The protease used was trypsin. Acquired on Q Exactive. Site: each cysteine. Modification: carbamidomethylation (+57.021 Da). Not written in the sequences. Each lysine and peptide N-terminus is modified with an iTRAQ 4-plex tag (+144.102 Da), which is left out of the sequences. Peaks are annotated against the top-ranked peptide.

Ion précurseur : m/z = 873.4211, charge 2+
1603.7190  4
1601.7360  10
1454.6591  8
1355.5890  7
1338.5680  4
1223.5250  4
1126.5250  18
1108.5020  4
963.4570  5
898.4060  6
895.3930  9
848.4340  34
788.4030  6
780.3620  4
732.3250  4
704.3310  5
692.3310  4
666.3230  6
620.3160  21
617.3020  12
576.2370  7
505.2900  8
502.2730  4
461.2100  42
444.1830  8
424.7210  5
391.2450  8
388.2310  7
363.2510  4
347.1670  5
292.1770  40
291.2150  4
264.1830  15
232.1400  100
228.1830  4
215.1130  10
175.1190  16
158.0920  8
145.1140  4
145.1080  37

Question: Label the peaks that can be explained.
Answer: 175.1190 y1 +R | 232.1400 y2 +G | 347.1670 y3 +D | 461.2100 y4 +N | 576.2370 y5 +D | 848.4340 y6 +K | 424.7210 y6(2+) | 963.4570 y7 +D | 1126.5250 y8 +Y | 1355.5890 y10 +ND | 1454.6591 y11 +V | 292.1770 b1 +F | 391.2450 b2 +V | 505.2900 b3 +N | 620.3160 b4 +D | 898.4060 b6 +YD | 158.0920 y1-NH3 | 215.1130 y2-NH3 | 444.1830 y4-NH3 | 1338.5680 y10-NH3 | 264.1830 a1 | 363.2510 a2 | 388.2310 DK internal | 502.2730 KDN internal | 617.3020 DKDN internal | 666.3230 DYDK internal | 145.1080 intact tag

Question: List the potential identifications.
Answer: FVNDYDKDNDGR 99%

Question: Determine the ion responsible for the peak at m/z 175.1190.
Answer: Peak m/z 175.1190 -> y1: the last residue (R), charge 1+.

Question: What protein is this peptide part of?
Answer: Reticulocalbin-2 (Rcn2, Q8BP92), residues 238 to 249.

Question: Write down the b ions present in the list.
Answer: b1, b2, b3, b4 and b6.

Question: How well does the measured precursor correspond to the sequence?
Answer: We calculate m/z 873.4203, so the error is +0.9 ppm.